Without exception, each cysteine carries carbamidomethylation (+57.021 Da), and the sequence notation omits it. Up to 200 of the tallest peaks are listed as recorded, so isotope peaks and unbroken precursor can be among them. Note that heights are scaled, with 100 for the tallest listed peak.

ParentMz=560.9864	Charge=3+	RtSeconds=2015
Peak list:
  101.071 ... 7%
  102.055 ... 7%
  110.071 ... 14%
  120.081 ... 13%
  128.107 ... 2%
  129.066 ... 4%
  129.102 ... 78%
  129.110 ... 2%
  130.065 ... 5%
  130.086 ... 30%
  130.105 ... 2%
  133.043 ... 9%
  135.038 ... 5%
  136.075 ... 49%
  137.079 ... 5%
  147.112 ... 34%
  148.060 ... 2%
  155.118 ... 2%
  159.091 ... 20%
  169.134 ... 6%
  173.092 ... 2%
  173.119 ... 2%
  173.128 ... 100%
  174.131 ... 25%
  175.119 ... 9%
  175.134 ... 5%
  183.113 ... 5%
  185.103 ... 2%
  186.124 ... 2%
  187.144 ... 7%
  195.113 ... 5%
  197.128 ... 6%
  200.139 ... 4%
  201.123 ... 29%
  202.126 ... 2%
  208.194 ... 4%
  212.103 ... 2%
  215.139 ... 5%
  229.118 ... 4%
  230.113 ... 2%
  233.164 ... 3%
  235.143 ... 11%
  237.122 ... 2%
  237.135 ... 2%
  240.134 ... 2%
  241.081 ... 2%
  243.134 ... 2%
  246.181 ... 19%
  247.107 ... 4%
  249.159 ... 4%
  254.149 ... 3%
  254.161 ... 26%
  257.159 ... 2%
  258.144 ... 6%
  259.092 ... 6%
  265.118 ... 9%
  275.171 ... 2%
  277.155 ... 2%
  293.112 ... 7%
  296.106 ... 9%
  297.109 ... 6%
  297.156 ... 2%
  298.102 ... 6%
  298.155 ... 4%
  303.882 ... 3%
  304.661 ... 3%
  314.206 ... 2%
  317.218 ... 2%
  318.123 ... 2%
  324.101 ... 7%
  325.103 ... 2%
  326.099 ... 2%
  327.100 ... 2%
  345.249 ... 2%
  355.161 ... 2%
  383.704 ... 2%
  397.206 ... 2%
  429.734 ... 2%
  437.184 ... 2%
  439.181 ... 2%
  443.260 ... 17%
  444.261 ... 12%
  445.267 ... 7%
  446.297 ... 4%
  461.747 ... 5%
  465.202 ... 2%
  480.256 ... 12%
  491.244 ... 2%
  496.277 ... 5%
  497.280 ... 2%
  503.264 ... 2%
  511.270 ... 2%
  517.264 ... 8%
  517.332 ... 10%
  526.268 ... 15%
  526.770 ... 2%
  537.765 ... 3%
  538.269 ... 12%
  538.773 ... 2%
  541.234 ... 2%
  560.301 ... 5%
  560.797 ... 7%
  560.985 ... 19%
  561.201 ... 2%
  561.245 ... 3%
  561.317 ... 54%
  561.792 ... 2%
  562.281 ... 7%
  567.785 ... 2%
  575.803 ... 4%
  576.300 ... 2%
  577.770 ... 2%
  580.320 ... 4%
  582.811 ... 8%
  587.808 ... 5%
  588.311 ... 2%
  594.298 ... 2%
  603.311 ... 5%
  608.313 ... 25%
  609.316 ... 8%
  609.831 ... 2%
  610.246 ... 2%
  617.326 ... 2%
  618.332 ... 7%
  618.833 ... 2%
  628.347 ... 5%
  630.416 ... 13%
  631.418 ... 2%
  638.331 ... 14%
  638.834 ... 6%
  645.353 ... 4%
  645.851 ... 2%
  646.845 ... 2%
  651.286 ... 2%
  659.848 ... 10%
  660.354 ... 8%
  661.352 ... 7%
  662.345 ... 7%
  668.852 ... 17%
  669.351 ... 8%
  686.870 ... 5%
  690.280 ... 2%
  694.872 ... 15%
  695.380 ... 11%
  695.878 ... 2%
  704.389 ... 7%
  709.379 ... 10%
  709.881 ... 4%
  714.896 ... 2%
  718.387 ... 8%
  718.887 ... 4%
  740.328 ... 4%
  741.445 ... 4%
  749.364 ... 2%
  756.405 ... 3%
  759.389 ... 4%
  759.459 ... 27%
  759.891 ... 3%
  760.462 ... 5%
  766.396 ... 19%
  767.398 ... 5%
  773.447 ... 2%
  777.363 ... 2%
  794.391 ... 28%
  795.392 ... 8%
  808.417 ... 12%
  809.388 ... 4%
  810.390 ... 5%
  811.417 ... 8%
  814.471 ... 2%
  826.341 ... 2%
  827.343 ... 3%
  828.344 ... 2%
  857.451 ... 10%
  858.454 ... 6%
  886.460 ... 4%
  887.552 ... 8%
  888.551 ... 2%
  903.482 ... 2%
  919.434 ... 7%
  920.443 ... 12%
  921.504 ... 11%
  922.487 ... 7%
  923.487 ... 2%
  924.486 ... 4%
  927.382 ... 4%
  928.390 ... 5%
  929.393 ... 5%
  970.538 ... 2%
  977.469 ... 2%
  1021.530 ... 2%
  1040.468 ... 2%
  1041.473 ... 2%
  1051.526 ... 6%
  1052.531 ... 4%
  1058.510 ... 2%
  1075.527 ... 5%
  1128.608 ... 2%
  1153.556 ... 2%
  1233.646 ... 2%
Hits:
- PRPEQWKEIATVVK: 99%
Mods: none | Molecular formula: C77H125N21O21 | Mass error: +0.9 ppm | Bond coverage: 11 of 13 | From protein: Aspartate aminotransferase, mitochondrial (GOT2, P00505) | Species: Homo sapiens | Neutral mass: 1679.937 Da
Assignments: 147.112 [y1]; 246.181 [y2]; 345.249 [y3]; 173.128 [y3(2+)]; 446.297 [y4]; 517.332 [y5]; 630.416 [y6]; 759.459 [y7]; 887.552 [y8]; 254.161 [b2]; 480.256 [b4]; 608.313 [b5]; 304.661 [b5(2+)]; 794.391 [b6]; 922.487 [b7]; 461.747 [b7(2+)]; 1051.526 [b8]; 526.268 [b8(2+)]; 582.811 [b9(2+)]; 618.332 [b10(2+)]; 668.852 [b11(2+)]; 718.387 [b12(2+)]; 129.102 [y1-H2O]; 130.086 [y1-NH3]; 215.139 [y4-NH3(2+)]; 741.445 [y7-H2O]; 237.135 [b2-NH3]; 777.363 [b6-NH3]; 517.264 [b8-H2O(2+)]; 659.848 [b11-H2O(2+)]; 709.379 [b12-H2O(2+)]; 580.320 [a5]; 766.396 [a6]; 560.985 [precursor(3+)]; 173.092 [int AT]; 183.113 [int TV-H2O]; 201.123 [int TV]; 240.134 [int KE-H2O]; 243.134 [int EI]; 258.144 [int KE]; 355.161 [int PEQ]; 101.071 [Q immonium]; 102.055 [E immonium]; 159.091 [W immonium]; 202.126 [int TV M+1]; 526.770 [b8(2+) M+1]; 609.316 [b5 M+1]; 618.833 [b10(2+) M+1]; 631.418 [y6 M+1]; 660.354 [b11-H2O(2+) M+1]; 669.351 [b11(2+) M+1]; 709.881 [b12-H2O(2+) M+1]; 718.887 [b12(2+) M+1]; 760.462 [y7 M+1]; 767.398 [a6 M+1]; 795.392 [b6 M+1]; 888.551 [y8 M+1]; 923.487 [b7 M+1]; 1052.531 [b8 M+1]

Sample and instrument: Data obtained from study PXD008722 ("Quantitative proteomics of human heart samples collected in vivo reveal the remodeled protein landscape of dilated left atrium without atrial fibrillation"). Material from Homo sapiens was analysed. Conditions of this sample: material: right atrium biopsy; clinical group: mitral valve regurgitation; fraction: 2. Enzyme used for proteolysis: trypsin. The spectra come from Q Exactive, and fragmentation was by HCD.